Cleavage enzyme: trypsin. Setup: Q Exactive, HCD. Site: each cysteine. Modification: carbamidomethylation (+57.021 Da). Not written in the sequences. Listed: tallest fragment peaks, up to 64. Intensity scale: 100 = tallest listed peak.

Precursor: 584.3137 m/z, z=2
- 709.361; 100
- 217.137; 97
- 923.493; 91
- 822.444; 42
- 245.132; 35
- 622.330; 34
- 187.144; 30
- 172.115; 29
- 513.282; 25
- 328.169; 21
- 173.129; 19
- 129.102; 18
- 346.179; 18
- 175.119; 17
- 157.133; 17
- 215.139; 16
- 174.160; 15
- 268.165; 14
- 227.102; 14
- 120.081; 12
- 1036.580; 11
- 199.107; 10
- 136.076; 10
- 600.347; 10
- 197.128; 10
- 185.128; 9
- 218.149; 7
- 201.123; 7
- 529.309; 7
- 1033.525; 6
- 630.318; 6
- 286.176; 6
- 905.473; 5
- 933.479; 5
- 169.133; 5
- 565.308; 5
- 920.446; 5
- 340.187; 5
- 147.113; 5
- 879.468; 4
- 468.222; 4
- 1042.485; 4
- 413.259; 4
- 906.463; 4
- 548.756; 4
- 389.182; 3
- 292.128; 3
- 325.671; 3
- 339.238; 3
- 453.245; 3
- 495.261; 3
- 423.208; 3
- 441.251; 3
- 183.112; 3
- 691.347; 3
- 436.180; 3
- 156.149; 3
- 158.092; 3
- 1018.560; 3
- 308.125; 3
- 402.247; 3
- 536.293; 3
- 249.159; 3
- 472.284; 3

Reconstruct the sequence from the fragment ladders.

Converting the precursor at m/z 584.3137 (2+) to neutral mass gives 1166.613 Da.

Reading the y ions from the C-terminus, with water plus a proton (19.018) as the start:
y1 175.119: +156.101 = R
y3 402.247: +227.128 = a gap (could be A + R, or L/I + N, or Q + V, in either order)
y4 565.308: +163.061 = Y
y5 622.330: +57.022 = G
y6 709.361: +87.031 = S
y7 822.444: +113.083 = L/I
y8 923.493: +101.049 = T
y9 1036.580: +113.087 = L/I
Remaining mass between the last y ion and MH+: 131.04 = M

With a proton (1.007) as the starting point, the b ladder from the N-terminus reads:
b2 245.132: +244.125 = a gap (could be F + P, or L/I + M, in either order)
b3 346.179: +101.047 = T

Sequence with mass gaps: MLTLSGY[227.128 Da]R. L stands for leucine or isoleucine, which have the same mass.

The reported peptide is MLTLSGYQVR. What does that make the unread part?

227.128 Da is QV, whose residues add up to 227.127.
Peptide mass: 1166.612 Da (calculated).

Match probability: 99%
Assigned peaks: y6 = 709.36, a2 = 217.14, y8 = 923.49, y7 = 822.44, b2 = 245.13, y5 = 622.33, internal-LT-CO = 187.14, b3-H2O = 328.17, internal-LS-CO = 173.13, b3 = 346.18, y1 = 175.12, internal-LT = 215.14, y9 = 1036.58, imm Y = 136.08, internal-LT-H2O = 197.13, internal-LS = 201.12, y4 = 565.31, y8-NH3 = 906.46, internal-YQ = 292.13, y8-H2O++ = 453.25, b4-H2O = 441.25, internal-LS-H2O = 183.11, y6-H2O = 691.35, internal-SGYQ = 436.18, y1-NH3 = 158.09, y9-H2O = 1018.56, internal-SGY = 308.13, y3 = 402.25